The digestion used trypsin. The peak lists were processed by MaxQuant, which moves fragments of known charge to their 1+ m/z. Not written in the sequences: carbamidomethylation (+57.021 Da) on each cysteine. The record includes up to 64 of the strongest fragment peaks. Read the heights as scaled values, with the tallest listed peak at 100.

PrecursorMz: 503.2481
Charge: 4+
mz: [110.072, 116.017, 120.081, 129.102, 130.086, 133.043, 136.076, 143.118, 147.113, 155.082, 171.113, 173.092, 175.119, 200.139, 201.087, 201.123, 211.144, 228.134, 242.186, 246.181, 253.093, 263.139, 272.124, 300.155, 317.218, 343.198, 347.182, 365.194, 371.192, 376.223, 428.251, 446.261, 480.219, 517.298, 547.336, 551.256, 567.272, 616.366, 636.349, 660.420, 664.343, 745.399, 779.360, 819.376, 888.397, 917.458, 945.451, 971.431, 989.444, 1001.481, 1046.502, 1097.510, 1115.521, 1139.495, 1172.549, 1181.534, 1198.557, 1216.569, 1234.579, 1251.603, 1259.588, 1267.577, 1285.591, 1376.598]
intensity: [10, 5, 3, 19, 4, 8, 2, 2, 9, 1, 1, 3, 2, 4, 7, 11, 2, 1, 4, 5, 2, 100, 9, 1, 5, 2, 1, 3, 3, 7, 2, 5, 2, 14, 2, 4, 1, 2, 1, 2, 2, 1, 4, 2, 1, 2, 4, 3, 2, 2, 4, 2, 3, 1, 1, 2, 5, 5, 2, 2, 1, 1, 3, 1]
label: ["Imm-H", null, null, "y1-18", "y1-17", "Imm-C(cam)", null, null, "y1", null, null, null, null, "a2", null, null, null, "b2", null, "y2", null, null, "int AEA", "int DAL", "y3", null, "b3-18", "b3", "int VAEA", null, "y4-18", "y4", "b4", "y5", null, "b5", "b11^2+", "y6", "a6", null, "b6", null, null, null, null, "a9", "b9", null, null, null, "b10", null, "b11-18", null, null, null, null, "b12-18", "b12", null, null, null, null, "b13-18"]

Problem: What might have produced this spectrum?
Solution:
1. NLHDALSGHTSTCVAEAVK, 99%

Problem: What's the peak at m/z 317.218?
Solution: The peak at m/z 317.218 is assigned to y3, which represents the last 3 residues (AVK), charge 1+.

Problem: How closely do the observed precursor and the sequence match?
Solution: With a calculated m/z of 503.2482, the error comes to -0.2 ppm.